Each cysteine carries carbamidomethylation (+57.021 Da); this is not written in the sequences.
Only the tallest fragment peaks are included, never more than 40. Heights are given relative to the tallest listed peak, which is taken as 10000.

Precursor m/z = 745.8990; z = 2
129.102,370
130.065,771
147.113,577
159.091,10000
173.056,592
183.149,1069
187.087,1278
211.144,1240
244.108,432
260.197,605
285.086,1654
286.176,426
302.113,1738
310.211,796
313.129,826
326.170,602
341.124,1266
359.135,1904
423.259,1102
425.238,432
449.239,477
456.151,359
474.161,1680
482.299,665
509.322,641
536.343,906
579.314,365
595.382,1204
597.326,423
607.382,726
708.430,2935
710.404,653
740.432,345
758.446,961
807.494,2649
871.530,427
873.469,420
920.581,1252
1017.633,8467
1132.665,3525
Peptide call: DGWDPLVTALYLK
Confidence: 99%
Monoisotopic mass: 1489.7817 Da; Share of listed intensity explained: 86%; Bonds covered: 11 of 12; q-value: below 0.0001; Protein's organism: Sordaria macrospora; Stretches of unproven order: D1-G2
Ions assigned: y1-H2O = 129.102 | y1 = 147.113 | imm. W = 159.091 | b2 = 173.056 | internal-PL-CO = 183.149 | internal-PL = 211.144 | internal-GW = 244.108 | y2 = 260.197 | internal-TAL = 286.176 | internal-WD = 302.113 | internal-PLV = 310.211 | internal-DPL = 326.170 | b3-H2O = 341.124 | b3 = 359.135 | y3 = 423.259 | internal-DPLV = 425.238 | internal-TALY = 449.239 | b4-H2O = 456.151 | b4 = 474.161 | internal-PLVTA = 482.299 | y9++ = 509.322 | y4 = 536.343 | internal-PLVTAL = 595.382 | y5 = 607.382 | y6 = 708.430 | y7 = 807.494 | y8 = 920.581 | y9 = 1017.633 | y10 = 1132.665

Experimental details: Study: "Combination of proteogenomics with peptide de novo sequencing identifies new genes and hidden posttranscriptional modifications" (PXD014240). Biological source: Sordaria macrospora. Recorded for this sample: strain: R19027 (wild type); genotype: wild type; genome: PRJNA391581; material: mycelium; time: 7 days; medium: BMM liquid medium; method: trypsin digestion, pH 8. Proteolysis was carried out with trypsin.